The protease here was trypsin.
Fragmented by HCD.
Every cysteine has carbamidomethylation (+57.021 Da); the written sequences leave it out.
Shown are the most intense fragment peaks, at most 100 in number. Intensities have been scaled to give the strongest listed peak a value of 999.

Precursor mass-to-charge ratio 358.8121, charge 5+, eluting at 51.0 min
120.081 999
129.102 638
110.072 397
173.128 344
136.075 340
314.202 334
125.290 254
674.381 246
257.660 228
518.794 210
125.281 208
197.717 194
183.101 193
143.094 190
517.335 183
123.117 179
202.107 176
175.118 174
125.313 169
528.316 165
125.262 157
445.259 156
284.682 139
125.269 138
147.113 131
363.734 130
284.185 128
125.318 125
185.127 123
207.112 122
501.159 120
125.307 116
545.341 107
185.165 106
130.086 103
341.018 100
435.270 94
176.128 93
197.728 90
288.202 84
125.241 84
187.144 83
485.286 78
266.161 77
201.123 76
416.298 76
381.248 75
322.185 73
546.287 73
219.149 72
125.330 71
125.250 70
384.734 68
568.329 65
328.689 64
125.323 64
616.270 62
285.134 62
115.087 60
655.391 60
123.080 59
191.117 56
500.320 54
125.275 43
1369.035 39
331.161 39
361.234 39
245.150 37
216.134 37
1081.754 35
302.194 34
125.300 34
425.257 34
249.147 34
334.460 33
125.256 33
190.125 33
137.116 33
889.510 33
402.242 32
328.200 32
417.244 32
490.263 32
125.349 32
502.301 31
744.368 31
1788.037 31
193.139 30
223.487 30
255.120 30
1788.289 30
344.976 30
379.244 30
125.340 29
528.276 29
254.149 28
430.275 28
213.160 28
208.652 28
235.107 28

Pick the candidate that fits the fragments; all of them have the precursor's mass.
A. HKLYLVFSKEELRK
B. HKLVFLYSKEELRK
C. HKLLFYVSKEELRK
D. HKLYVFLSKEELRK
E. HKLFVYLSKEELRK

Answer: A (HKLYLVFSKEELRK).

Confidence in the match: 99%
Annotated peaks:
110.072 → imm(H)
120.081 → imm(F)
129.102 → y1-H2O
130.086 → y1-NH3
136.075 → imm(Y)
147.113 → y1
190.125 → b3²⁺
208.652 → y3²⁺
266.161 → b2
328.200 → b5²⁺
328.689 → y5-H2O²⁺
361.234 → b3-H2O
379.244 → b3
416.298 → y3
445.259 → y7²⁺
518.794 → y8²⁺
528.276 → int. EELR
528.316 → y4-NH3
545.341 → y4
568.329 → y9²⁺
655.391 → b5
674.381 → y5
889.510 → y7